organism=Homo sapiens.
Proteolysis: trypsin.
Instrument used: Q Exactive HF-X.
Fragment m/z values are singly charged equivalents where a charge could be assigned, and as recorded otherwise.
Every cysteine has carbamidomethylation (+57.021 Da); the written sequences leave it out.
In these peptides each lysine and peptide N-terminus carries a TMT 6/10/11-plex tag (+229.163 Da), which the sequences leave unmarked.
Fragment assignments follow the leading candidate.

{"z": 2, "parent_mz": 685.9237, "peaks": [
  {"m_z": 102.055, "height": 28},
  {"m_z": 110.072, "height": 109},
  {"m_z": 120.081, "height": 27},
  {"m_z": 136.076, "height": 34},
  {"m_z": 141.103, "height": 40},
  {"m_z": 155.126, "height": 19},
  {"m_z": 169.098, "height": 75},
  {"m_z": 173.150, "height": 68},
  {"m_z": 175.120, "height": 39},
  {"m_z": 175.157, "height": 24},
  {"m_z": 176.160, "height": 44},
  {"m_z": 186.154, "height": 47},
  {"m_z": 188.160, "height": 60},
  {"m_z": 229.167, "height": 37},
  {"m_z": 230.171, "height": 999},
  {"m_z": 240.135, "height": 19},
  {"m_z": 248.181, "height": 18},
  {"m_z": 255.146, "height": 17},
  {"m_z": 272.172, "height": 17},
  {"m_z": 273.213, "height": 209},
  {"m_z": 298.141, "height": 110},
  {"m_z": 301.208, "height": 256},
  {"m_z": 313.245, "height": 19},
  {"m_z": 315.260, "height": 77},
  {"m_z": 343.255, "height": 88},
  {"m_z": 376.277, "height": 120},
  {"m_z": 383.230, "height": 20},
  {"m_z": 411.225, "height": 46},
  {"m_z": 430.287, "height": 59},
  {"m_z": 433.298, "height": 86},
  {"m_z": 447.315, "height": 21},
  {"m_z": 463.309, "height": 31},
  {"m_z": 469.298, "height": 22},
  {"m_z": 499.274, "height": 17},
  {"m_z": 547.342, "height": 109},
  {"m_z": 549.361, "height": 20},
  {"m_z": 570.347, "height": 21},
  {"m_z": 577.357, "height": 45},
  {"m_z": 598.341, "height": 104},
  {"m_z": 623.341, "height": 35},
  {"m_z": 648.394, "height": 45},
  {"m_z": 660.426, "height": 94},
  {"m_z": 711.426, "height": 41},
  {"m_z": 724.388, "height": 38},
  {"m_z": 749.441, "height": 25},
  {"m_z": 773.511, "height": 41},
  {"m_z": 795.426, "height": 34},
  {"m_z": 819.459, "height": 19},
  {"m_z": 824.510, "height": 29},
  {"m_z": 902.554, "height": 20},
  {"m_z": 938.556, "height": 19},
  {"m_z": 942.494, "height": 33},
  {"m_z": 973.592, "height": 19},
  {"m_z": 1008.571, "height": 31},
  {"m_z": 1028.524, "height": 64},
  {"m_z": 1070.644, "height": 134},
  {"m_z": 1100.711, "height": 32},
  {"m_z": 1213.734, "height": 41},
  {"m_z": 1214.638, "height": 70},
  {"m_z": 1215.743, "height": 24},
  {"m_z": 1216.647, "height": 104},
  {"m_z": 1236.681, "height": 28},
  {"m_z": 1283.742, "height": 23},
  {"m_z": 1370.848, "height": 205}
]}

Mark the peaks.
{"y1": 376.277, "y2": 433.298, "y3": 547.342, "y4": 660.426, "y5": 773.511, "y6": 902.554, "y7": 973.592, "y8": 1070.644, "b1": 301.208, "b3": 469.298, "b4": 598.341, "b5": 711.426, "b6": 824.510, "b7": 938.556, "a1": 273.213, "a4": 570.347, "precursor": 1370.848, "int PAE": 298.141, "int PAEI": 411.225, "imm. E": 102.055, "cleaved tag": 230.171}

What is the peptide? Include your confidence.
APAEILNGK - 99%

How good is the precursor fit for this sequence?
Expected m/z 685.9240; deviation -0.5 ppm.